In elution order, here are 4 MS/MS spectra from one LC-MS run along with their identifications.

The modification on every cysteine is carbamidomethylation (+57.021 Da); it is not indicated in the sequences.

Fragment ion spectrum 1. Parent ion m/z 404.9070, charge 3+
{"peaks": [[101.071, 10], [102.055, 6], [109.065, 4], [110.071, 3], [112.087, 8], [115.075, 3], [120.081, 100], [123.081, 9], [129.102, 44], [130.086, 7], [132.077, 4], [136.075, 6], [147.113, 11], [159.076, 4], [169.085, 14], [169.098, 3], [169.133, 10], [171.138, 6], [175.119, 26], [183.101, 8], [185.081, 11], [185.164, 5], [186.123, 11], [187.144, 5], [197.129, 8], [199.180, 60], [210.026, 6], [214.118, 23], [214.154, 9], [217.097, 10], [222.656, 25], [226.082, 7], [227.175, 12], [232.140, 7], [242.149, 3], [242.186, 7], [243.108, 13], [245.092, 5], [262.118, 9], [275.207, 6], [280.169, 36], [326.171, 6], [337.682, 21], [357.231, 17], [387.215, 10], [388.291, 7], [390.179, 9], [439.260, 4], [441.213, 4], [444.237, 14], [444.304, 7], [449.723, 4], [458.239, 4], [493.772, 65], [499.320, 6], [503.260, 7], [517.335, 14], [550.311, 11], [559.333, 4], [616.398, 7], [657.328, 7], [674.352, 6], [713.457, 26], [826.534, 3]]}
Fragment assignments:
- 112.087: Imm-R-NH3
- 175.119: y1
- 199.180: a2
- 222.656: y3++
- 227.175: b2
- 280.169: y4++
- 337.682: y5++
- 387.215: y6++
- 444.237: y7++
- 444.304: y3
- 493.772: y8++
- 550.311: y9++
- 559.333: y4
- 657.328: y5-NH3
- 674.352: y5
Proposed peptides: {"LIVNVN(+0.98)DLRR": "99%"}

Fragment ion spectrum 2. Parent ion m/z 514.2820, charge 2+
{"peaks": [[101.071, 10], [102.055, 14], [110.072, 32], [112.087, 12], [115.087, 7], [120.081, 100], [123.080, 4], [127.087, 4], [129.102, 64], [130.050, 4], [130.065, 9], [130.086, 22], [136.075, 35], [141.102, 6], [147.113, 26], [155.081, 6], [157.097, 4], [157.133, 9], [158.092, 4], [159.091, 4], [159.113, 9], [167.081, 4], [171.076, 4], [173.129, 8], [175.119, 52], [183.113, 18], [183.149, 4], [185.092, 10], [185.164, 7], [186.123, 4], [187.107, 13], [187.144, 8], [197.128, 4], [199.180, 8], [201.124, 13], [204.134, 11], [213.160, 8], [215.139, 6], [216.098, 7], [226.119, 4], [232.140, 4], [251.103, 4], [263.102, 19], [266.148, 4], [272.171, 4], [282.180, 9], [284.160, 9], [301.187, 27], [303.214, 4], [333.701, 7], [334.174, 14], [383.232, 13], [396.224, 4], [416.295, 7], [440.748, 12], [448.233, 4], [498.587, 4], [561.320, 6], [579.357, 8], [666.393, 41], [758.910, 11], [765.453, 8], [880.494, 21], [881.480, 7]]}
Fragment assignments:
- 112.087: Imm-R-NH3
- 120.081: Imm-F
- 136.075: Imm-Y
- 158.092: y1-NH3
- 159.113: VS-CO internal
- 175.119: y1
- 187.107: VS internal
- 251.103: SY internal
- 263.102: b2
- 303.214: y2
- 333.701: y5++
- 334.174: a3
- 383.232: y6++
- 416.295: y3
- 440.748: y7++
- 579.357: y4
- 666.393: y5
- 765.453: y6
- 880.494: y7
Proposed peptides: {"FN(+0.98)VSYLKR": "99%"}

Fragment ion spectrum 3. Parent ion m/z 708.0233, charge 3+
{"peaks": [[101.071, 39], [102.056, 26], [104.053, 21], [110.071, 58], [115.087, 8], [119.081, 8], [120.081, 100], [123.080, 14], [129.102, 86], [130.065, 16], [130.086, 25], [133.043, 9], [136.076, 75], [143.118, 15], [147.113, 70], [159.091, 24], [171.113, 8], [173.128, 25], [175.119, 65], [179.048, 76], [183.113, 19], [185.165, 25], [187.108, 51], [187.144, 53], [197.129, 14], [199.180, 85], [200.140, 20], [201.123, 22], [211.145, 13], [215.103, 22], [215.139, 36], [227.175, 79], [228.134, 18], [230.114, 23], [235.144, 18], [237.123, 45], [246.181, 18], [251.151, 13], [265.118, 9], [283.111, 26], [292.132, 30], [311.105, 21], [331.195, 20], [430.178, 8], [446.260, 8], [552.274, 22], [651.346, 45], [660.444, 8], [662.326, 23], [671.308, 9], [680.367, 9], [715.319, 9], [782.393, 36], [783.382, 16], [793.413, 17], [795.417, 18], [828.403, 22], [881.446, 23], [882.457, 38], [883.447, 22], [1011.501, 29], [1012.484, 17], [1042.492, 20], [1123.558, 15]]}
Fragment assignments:
- 101.071: Imm-Q
- 102.056: Imm-E
- 104.053: Imm-M
- 110.071: Imm-H
- 120.081: Imm-F
- 129.102: y1-H2O
- 130.086: y1-NH3
- 147.113: y1
- 246.181: y2
- 251.151: b2
- 552.274: b5
- 651.346: b6
- 782.393: b7
- 795.417: y7
- 881.446: b8
- 882.457: y8
- 1011.501: y9
Proposed peptides: {"LHDSVVMVTQESDSSFLVK selected as M+1": "90%"}

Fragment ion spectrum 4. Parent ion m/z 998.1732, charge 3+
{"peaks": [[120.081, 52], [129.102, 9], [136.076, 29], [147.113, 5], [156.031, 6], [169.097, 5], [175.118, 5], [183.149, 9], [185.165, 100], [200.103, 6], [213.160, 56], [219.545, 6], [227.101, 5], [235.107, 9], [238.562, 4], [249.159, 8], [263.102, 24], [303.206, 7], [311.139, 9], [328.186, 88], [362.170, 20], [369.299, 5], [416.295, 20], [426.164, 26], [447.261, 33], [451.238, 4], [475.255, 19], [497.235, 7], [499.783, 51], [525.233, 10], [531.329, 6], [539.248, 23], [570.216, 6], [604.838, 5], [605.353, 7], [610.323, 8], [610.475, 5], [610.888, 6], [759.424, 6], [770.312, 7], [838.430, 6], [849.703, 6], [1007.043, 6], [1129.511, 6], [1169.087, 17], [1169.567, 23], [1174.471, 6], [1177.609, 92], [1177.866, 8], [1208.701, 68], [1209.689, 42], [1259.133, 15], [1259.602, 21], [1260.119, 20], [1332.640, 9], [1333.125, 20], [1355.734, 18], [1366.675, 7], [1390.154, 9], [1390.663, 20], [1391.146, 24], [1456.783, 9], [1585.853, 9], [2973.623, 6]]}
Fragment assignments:
- 120.081: Imm-F
- 129.102: y1-H2O
- 136.076: Imm-Y
- 147.113: y1
- 169.097: PA internal
- 185.165: a2
- 213.160: b2
- 227.101: PE internal
- 235.107: DF-CO internal
- 263.102: DF internal
- 311.139: FY internal
- 328.186: b3
- 362.170: VDF internal
- 416.295: y3
- 426.164: DFY internal
- 447.261: a4
- 475.255: b4
- 499.783: y9++
- 525.233: VDFY internal
- 531.329: y4
- 570.216: PEDNN internal
- 759.424: y6
- 1007.043: y18++
- 1169.087: y21-NH3++
- 1177.609: y21++
- 1208.701: y11
- 1259.133: y22++
- 1366.675: b24++
Proposed peptides: {"IVDFYPEDNNSLQTFPIPAAEVDRLK selected as M+1": "90%"}

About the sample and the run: The specimen is from Homo sapiens. Recorded for this sample: strain: primary erythroid progenitor (CFU-E) cells; material: whole cell lysate; clinical group: healthy donor; treatment: unstimulated, growth factor deprived; method: label-free LC-MS/MS, Q Exactive. Protein digestion was performed with trypsin. The method of fragmentation was HCD.